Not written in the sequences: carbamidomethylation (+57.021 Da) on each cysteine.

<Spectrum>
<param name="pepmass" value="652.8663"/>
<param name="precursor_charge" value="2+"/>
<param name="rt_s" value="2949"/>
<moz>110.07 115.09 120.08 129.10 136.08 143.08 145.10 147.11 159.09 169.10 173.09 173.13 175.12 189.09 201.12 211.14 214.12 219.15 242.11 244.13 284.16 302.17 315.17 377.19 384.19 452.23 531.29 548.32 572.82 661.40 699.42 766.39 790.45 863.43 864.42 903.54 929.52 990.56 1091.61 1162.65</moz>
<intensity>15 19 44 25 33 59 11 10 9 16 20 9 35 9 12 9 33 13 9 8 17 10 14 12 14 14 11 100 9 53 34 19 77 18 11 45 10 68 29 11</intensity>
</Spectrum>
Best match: AAATSLEIPLYR
Probability correct: 99%
Modifications: none
Calculated mass: 1303.7136 Da
Precursor error: +3.4 ppm
Explained intensity: 69%
Backbone bonds with an ion: 7 of 11
Neutral mass: 1303.718 Da
Residues whose order the peaks leave open: S5-L6, P9-Y11
Fragment assignments: y1 at 175.12 | y4 at 548.32 | y5 at 661.40 | y6 at 790.45 | y8 at 990.56 | y9 at 1091.61 | y10 at 1162.65 | b2 at 143.08 | b3 at 214.12 | b4 at 315.17 | y4-NH3 at 531.29 | y10-H2O++ at 572.82 | b5-H2O at 384.19 | a2 at 115.09 | internal AT-CO at 145.10 | internal AT at 173.09 | internal SL-CO at 173.13 | internal TS at 189.09 | internal SL at 201.12 | internal IP at 211.14 | internal AAT at 244.13 | internal TSL-H2O at 284.16 | internal TSL at 302.17 | imm. Y at 136.08

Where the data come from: The peptides result from digestion with trypsin.